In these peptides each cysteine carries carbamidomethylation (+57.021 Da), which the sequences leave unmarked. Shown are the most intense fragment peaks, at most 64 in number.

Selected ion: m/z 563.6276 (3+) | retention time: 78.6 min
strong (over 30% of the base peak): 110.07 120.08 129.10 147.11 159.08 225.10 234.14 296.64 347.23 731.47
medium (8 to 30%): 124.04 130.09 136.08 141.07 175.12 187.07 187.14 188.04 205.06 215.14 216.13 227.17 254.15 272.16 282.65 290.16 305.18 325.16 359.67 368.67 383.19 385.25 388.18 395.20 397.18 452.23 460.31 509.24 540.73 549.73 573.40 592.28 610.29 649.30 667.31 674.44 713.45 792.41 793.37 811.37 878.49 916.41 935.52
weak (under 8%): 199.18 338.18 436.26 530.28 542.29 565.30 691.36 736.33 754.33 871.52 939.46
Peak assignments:
m/z 147.11: y1 +K
m/z 234.14: y2 +S
m/z 347.23: y3 +L
m/z 460.31: y4 +L
m/z 573.40: y5 +L
m/z 674.44: y6 +T
m/z 731.47: y7 +G
m/z 878.49: y8 +M[Oxidation]
m/z 935.52: y9 +G
m/z 225.10: b2 +HS
m/z 338.18: b3 +L
m/z 395.20: b4 +G
m/z 452.23: b5 +G
m/z 509.24: b6 +G
m/z 610.29: b7 +T
m/z 667.31: b8 +G
m/z 811.37: b10 +SG
m/z 129.10: y1-H2O
m/z 130.09: y1-NH3
m/z 216.13: y2-H2O
m/z 713.45: y7-H2O
m/z 871.52: y9-CH4SO
m/z 592.28: b7-H2O
m/z 296.64: b7-H2O 2+
m/z 649.30: b8-H2O
m/z 325.16: b8-H2O 2+
m/z 736.33: b9-H2O
m/z 368.67: b9-H2O 2+
m/z 793.37: b10-H2O
m/z 397.18: b10-H2O 2+
m/z 549.73: b13-H2O 2+
m/z 141.07: int GT-H2O
m/z 159.08: int GT
m/z 187.14: int TL-CO
m/z 199.18: int LL-CO
m/z 205.06: int GM[Oxidation]
m/z 215.14: int TL
m/z 227.17: int LL
m/z 254.15: int GTL-H2O
m/z 272.16: int GTL
m/z 385.25: int GTLL
m/z 110.07: Imm-H
Candidate: HSLGGGTGSGM[Oxidation]GTLLLSK
Match probability: 50%
Runners-up: HSLGGGTGSGM[Oxidation]GTLLISK (prob. 50%)
Leucine and isoleucine cannot be told apart here.
Precursor neutral mass: 1687.861 Da

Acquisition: The material is from Homo sapiens. Sample details: strain: primary erythroid progenitor (CFU-E) cells; material: whole cell lysate; clinical group: healthy donor; treatment: unstimulated, growth factor deprived; method: label-free LC-MS/MS, Q Exactive. Fragmentation mode: HCD.